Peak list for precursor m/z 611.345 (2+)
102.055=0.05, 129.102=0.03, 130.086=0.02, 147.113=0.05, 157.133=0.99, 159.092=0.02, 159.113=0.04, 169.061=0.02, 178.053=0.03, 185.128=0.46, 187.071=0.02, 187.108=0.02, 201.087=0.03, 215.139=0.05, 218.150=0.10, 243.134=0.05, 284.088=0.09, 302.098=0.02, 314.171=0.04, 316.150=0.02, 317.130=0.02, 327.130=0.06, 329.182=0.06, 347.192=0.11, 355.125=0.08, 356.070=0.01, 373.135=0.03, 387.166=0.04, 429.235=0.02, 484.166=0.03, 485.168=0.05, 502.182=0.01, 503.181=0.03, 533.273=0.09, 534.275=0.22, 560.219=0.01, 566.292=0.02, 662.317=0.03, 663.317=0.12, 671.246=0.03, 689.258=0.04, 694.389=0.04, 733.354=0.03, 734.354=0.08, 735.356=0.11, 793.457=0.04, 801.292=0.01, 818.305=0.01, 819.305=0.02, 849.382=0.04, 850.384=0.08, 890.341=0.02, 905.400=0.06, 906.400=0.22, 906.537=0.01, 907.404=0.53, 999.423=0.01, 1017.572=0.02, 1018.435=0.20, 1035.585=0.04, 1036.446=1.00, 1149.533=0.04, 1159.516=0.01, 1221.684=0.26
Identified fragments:
y_4: 566.292
y_5 +K: 694.389
y_6 +V: 793.457
y_7 +L: 906.537
y_8 +E: 1035.585
b_2 +SV: 187.108
b_3 +E: 316.150
b_4 +L: 429.235
y_8-18: 1017.572
a_2: 159.113
parent: 1221.684
imm. E: 102.055
Top hit: SVELVKEYVR
Confidence: high
Mods: none
Calculated monoisotopic mass: 1220.6765 Da
Explained intensity: 9%
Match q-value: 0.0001
From protein: D-tagatose-1,6-bisphosphate aldolase subunit GatZ (gatZ, P0C8J8)
Location: 106-115
Order not fixed by the main ion series: S1-V2, E7-R10

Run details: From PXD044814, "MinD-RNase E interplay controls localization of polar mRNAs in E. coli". Sample organism: Escherichia coli. Sample conditions: strain: chi1488 (minicell-producing); material: minicells (cell poles); extract: anti-GFP pull-down of MS2-GFP-bound RNA, on-bead tryptic digest. For digestion, trypsin was used. The instrument in this experiment was Q Exactive Plus. Fragments with a clear isotope pattern were recalculated as singly charged ions.